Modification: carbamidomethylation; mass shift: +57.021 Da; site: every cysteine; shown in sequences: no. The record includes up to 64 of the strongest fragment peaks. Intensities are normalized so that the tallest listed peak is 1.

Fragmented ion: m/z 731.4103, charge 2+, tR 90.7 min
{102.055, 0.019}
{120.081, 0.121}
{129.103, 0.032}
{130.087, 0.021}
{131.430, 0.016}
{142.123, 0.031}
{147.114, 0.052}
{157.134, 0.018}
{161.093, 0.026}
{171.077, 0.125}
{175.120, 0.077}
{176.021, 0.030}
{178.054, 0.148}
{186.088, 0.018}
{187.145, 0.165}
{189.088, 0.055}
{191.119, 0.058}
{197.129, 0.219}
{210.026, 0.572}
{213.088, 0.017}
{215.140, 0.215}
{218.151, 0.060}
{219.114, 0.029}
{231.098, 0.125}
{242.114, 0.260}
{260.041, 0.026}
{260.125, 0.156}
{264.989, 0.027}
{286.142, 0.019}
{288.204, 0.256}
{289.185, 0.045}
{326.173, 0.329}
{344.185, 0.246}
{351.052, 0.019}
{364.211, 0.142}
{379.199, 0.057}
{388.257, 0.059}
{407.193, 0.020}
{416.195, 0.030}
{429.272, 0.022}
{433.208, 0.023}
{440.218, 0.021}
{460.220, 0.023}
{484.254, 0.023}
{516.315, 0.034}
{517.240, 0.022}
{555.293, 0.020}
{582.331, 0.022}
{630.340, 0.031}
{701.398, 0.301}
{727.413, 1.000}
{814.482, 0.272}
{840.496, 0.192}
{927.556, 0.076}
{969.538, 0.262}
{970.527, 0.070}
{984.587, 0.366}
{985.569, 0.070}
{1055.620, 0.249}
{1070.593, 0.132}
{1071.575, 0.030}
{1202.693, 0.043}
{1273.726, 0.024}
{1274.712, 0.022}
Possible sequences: {"TSAFAGLLGQQVAAK": 0.99}
Modified residues: none; Mass error: +5.0 ppm; Matched intensity: 34%; Cleavages seen: 12 of 14; Order not shown by the fragments: T1-S2, G9-Q10
Assigned peaks: y10+ (984.587); y7+ (701.398); y8+ (814.482); b3-H2O+ (242.114); y11+ (1055.620); b3+ (260.125); b2-H2O+ (171.077); Imm-F (120.081); y9+ (927.556); y2+ (218.151); y4+ (388.257); a4+ (379.199); b2+ (189.088); y1+ (147.114); y3+ (289.185); y12+ (1202.693); y5+ (516.315); y1-H2O+ (129.103); a2+ (161.093); y13+ (1273.726); b5-H2O+ (460.220); b6-H2O+ (517.240); y1-NH3+ (130.087); b4+ (407.193)

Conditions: Enzyme used for proteolysis: trypsin. The measurements were made on Q Exactive.